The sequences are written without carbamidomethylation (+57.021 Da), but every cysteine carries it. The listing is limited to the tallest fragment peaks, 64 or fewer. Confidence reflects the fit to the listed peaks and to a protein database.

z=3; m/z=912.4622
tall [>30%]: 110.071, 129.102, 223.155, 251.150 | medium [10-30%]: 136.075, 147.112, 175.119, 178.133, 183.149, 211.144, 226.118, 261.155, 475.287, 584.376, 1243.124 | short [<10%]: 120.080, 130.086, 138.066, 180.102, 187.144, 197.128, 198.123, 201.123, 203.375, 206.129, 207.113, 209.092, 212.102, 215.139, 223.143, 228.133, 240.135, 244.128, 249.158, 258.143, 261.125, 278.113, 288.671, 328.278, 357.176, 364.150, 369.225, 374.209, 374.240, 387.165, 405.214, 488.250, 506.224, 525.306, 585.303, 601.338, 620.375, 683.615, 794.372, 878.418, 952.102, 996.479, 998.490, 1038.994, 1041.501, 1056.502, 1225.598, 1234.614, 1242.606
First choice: HLPIYNLDKDNDKISFEW[Dioxidation]TINK - unlikely
Fragment assignments:
147.112 → y1 +K
261.155 → y2 +N
374.240 → y3 +I
475.287 → y4 +T
1056.502 → y8
585.303 → y9^2+ +I
1243.124 → y20^2+
251.150 → b2 +HL
129.102 → y1-H2O
130.086 → y1-NH3
244.128 → y2-NH3
1234.614 → y20-NH3^2+
223.155 → a2
183.149 → internal LP-CO
187.144 → internal TI-CO
197.128 → internal TI-H2O
201.123 → internal IS
211.144 → internal LP
215.139 → internal TI
228.133 → internal NL
278.113 → internal YN
364.150 → internal SFE
374.209 → internal PIY
488.250 → internal PIYN
506.224 → internal YNLD
601.338 → internal PIYNL
110.071 → imm H
120.080 → imm F
136.075 → imm Y

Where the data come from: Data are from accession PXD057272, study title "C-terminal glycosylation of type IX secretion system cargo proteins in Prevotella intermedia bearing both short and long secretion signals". Organism(s): Prevotella intermedia ATCC 25611 = DSM 20706. Recorded for this sample: strain: ATCC 25611; medium: brain-heart infusion and tryptic soy broth with hemin, vitamin K and cysteine; time: 24 h growth. The peptides come from proteins digested with trypsin. The data come from Orbitrap Fusion Lumos.